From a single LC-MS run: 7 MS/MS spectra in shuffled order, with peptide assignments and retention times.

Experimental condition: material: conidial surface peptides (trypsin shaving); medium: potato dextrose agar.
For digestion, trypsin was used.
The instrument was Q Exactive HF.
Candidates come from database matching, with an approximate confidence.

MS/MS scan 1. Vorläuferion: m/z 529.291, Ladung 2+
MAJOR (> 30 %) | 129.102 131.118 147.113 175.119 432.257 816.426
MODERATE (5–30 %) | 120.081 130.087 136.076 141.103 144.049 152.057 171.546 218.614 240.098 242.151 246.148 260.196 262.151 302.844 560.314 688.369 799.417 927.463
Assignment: LQQQQGISR
Match probability: 99%
Runners-up: nothing close
Ion assignments:
175.119: y(1) +R
262.151: y(2) +S
432.257: y(4) +GI
560.314: y(5) +Q
688.369: y(6) +Q
816.426: y(7) +Q
242.151: b(2) +LQ
799.417: y(7)-NH3
927.463: y(8)-NH3
Retention time: 22.5 min

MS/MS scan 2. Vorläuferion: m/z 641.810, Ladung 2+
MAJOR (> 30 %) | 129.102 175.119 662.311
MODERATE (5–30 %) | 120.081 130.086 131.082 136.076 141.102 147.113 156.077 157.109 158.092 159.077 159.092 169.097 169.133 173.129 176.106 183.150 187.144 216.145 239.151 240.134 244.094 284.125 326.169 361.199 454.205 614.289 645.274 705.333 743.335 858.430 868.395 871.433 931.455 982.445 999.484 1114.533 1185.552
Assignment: PADQKEFYER
Match probability: 90%
Runners-up: nothing close
Ion assignments:
175.119: y(1) +R
614.289: y(4) +FYE
743.335: y(5) +E
871.433: y(6) +K
999.484: y(7) +Q
1114.533: y(8) +D
1185.552: y(9) +A
169.097: b(2) +PA
284.125: b(3) +D
157.109: y(1)-H2O
158.092: y(1)-NH3
982.445: y(7)-NH3
141.102: a(2)
244.094: int. DQ
120.081: imm F
136.076: imm Y
Retention time: 37.0 min

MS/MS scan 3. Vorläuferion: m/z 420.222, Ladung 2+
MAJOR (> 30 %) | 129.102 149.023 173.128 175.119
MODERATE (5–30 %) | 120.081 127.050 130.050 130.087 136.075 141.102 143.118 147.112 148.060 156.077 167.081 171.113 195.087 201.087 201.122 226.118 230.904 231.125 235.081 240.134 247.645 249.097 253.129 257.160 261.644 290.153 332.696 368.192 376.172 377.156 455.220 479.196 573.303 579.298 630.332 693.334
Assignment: KQQHGIE
Match probability: 95%
Runners-up: nothing close
Ion assignments:
148.060: y(1) +E
455.220: y(4) +HGI
257.160: b(2) +KQ
261.644: b(4)^2 +QH
579.298: b(5) +G
290.153: b(5)^2
130.050: y(1)-H2O
693.334: y(6)-H2O
240.134: b(2)-NH3
368.192: b(3)-NH3
253.129: b(4)-NH3^2
Retention time: 21.5 min

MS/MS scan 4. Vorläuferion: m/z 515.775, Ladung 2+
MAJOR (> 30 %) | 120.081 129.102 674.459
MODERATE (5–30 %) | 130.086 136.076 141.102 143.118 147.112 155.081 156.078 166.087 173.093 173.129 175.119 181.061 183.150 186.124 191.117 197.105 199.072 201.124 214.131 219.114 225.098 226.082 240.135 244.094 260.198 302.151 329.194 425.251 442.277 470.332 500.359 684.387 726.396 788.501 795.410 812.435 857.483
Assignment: AFQNQPLGR
Match probability: 98%
Runners-up: nothing close
Ion assignments:
175.119: y(1) +R
442.277: y(4) +PLG
684.387: y(6) +NQ
812.435: y(7) +Q
219.114: b(2) +AF
214.131: y(2)-H2O
425.251: y(4)-NH3
795.410: y(7)-NH3
191.117: a(2)
120.081: imm F
Retention time: 32.6 min

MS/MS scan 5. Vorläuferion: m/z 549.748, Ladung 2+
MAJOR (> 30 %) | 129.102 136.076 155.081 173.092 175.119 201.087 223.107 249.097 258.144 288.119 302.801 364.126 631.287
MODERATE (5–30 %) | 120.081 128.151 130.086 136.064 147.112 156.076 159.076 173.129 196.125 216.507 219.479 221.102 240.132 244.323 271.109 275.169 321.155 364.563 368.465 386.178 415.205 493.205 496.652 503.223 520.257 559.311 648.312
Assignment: AESYQNMQK
Match probability: 99%
Runners-up: nothing close
Ion assignments:
147.112: y(1) +K
275.169: y(2) +Q
520.257: y(4) +NM
648.312: y(5) +Q
201.087: b(2) +AE
288.119: b(3) +S
129.102: y(1)-H2O
130.086: y(1)-NH3
258.144: y(2)-NH3
503.223: y(4)-NH3
631.287: y(5)-NH3
173.092: a(2)
493.205: int. SYQN
136.076: imm Y
Retention time: 23.0 min

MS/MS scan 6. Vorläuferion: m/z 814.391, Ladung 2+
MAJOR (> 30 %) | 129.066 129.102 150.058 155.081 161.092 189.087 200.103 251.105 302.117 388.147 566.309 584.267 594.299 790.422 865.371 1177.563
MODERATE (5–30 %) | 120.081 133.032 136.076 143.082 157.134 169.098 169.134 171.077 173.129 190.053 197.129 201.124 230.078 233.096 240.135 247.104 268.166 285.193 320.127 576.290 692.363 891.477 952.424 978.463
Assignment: GAALGSHPVTGNDLSTM
Match probability: 99%
Runners-up: nothing close
Ion assignments:
150.058: y(1) +M
251.105: y(2) +T
129.066: b(2) +GA
200.103: b(3) +A
594.299: b(7)
790.422: b(9) +PV
891.477: b(10) +T
1177.563: b(13) +GND
233.096: y(2)-H2O
320.127: y(3)-H2O
576.290: b(7)-H2O
566.309: a(7)
143.082: int. AA
161.092: int. ST-CO
169.134: int. PV-CO
171.077: int. ST-H2O
173.129: int. VT-CO
189.087: int. ST
197.129: int. PV
201.124: int. VT
230.078: int. ND
388.147: int. TGND
584.267: int. PVTGND
Retention time: 45.3 min

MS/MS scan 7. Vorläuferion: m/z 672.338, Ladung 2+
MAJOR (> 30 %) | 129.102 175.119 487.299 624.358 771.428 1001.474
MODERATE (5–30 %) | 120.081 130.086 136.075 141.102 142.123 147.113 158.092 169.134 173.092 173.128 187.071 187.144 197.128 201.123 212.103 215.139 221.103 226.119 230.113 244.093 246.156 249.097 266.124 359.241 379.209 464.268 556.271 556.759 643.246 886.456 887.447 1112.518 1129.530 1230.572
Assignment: ITQDDFHQIAR
Match probability: 99%
Runners-up: nothing close
Ion assignments:
175.119: y(1) +R
246.156: y(2) +A
359.241: y(3) +I
487.299: y(4) +Q
624.358: y(5) +H
771.428: y(6) +F
886.456: y(7) +D
1001.474: y(8) +D
1129.530: y(9) +Q
1230.572: y(10) +T
215.139: b(2) +IT
158.092: y(1)-NH3
1112.518: y(9)-NH3
556.271: y(9)-H2O^2
556.759: y(9)-NH3^2
197.128: b(2)-H2O
187.144: a(2)
212.103: int. TQ-H2O
230.113: int. TQ
244.093: int. QD
266.124: int. HQ
379.209: int. HQI
120.081: imm F
Retention time: 38.0 min